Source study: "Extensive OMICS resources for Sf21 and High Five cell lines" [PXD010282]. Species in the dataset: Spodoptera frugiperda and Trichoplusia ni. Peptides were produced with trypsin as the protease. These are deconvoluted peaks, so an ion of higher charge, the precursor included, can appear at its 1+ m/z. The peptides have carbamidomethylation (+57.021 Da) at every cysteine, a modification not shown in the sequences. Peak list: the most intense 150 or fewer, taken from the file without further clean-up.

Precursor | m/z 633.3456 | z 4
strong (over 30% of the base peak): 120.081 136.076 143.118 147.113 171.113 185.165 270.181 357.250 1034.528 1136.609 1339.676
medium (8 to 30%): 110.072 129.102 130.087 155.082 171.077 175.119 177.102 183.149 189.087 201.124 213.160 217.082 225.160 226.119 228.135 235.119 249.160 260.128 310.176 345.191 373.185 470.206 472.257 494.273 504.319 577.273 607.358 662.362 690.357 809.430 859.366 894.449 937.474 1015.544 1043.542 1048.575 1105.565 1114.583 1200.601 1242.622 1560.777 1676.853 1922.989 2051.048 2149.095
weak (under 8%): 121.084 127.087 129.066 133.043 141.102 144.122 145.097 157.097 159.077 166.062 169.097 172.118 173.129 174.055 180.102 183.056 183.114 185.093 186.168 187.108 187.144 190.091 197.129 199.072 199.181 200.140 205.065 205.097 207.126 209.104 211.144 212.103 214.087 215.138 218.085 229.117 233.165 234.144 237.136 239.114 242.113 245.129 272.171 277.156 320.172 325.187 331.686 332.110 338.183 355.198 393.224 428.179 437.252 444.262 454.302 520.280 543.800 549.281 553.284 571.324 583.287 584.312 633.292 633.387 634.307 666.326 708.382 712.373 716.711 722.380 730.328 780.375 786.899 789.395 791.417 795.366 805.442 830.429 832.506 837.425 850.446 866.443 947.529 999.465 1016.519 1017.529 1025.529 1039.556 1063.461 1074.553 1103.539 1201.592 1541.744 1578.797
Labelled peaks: immonium H at 110.072 | immonium F at 120.081 | immonium F isotope at 121.084 | a2 at 143.118 | a2 isotope at 144.122 | b2 at 171.113 | b2 isotope at 172.118 | y1 at 175.119 | int(PGA) at 226.119 | b3 at 270.181 | int(VHT-H2O) at 320.172 | int(VHT) at 338.183 | int(PGAF) at 373.185 | y3 at 393.224 | int(PSQD) at 428.179 | int(VVHT) at 437.252 | int(PGAFV) at 472.257 | y4 at 494.273 | y10++ at 553.284 | int(PGAFVV) at 571.324 | y5 at 607.358 | y20+++ at 716.711 | y6 at 722.380 | y14++ at 789.395 | y7 at 850.446 | y8 at 937.474 | y9-H2O at 1016.519 | y9-H2O isotope at 1017.529 | y9 at 1034.528 | y20++ at 1074.553 | y10 at 1105.565 | y11 at 1242.622 | y12 at 1339.676 | y15 at 1676.853 | y17 at 1922.989 | y19 at 2051.048
Sequence: AVVLPGAFVVHTPHAPSQDITAFR
Estimated confidence: secure
Modified residues: none
Chemical formula: C117H180N32O31
Calculated monoisotopic mass: 2529.3492 Da
Observed mass: 2529.353 Da